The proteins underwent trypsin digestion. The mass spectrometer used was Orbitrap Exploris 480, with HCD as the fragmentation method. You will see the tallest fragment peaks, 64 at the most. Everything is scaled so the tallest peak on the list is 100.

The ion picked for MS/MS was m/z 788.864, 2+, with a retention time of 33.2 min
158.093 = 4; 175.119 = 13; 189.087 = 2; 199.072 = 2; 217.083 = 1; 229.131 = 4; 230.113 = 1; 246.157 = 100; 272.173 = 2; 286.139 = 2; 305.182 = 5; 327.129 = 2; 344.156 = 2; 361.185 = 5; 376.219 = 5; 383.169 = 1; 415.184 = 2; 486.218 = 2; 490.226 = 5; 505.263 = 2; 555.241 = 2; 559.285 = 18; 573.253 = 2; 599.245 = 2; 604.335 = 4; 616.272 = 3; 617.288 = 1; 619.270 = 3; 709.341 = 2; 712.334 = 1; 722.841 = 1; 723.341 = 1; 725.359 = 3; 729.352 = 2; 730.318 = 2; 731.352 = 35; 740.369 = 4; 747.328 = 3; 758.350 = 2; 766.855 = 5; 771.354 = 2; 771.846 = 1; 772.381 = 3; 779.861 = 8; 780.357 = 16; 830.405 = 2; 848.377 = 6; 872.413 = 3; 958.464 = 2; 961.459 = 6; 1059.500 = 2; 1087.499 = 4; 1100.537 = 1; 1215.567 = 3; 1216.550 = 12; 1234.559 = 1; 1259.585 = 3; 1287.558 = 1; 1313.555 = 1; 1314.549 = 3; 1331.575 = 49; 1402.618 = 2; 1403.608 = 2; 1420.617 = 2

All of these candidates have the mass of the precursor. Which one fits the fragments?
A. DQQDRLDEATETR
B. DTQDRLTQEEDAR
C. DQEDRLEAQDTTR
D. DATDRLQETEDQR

B (DTQDRLTQEEDAR). In terms of matched b and y ions, the counts are 3 for A, 19 for B, 3 for C and 3 for D.

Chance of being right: 99%
Peak annotations: 175.12: y1; 246.16: y2; 361.19: y3; 490.23: y4; 619.27: y5; 747.33: y6; 848.38: y7; 961.46: y8; 559.29: y9^2; 731.35: y12^2; 217.08: b2; 616.27: b5; 729.35: b6; 830.41: b7; 958.46: b8; 1087.50: b9; 1216.55: b10; 1331.58: b11; 1402.62: b12; 158.09: y1-17; 229.13: y2-17; 344.16: y3-17; 1100.54: y9-17; 1215.57: y10-17; 722.84: y12-17^2; 199.07: b2-18; 327.13: b3-18; 599.25: b5-17; 712.33: b6-17; 1313.56: b11-18; 1314.55: b11-17; 189.09: a2; 779.86: prec-18^2; 780.36: prec-17^2; 230.11: internal-TQ; 723.34: y12-17^2+i